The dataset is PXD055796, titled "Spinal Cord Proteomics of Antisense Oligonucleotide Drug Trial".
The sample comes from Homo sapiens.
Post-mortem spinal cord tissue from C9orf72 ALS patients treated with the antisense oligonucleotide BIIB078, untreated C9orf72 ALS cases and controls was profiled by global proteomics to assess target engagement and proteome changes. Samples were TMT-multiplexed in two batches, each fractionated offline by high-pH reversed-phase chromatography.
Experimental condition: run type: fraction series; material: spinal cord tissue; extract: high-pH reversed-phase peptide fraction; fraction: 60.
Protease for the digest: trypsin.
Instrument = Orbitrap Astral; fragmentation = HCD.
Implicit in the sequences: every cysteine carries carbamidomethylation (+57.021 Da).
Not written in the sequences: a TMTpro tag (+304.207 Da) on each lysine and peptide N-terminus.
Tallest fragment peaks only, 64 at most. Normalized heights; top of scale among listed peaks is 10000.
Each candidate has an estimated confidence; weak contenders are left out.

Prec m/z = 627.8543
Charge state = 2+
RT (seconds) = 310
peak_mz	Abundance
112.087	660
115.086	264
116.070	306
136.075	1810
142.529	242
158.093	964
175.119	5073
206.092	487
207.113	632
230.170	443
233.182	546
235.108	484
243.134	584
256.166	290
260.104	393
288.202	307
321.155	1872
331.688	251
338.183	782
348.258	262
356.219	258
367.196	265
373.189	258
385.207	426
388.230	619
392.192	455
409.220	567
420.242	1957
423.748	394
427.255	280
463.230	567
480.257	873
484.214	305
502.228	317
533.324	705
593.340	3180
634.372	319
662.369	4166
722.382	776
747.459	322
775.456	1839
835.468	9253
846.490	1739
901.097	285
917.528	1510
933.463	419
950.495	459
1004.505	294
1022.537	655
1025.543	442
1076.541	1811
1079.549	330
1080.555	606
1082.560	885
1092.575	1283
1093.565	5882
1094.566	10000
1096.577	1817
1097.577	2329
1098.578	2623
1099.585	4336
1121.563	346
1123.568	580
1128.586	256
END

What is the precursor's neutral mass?
Subtract 1.00728 from the m/z and multiply the result by 2: 1253.694 Da.

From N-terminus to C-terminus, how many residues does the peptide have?
The peptide has 8 residues.

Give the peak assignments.
112.087 imm(R-NH3), 136.075 imm(Y), 158.093 y1-NH3, 175.119 y1, 207.113 int AY-CO, 235.108 int AY, 243.134 int IE, 256.166 int IAA, 321.155 y2-NH3, 338.183 y2, 356.219 int IEI, 385.207 int EIAA, 392.192 y3-NH3, 409.220 y3, 420.242 b1, 427.255 int IEIA, 463.230 y4-NH3, 480.257 y4, 533.324 b2, 593.340 y5, 634.372 a3, 662.369 b3, 722.382 y6, 747.459 a4, 775.456 b4, 835.468 y7, 846.490 b5, 917.528 b6

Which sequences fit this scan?
1. DIEIAAYR (confident, 99%)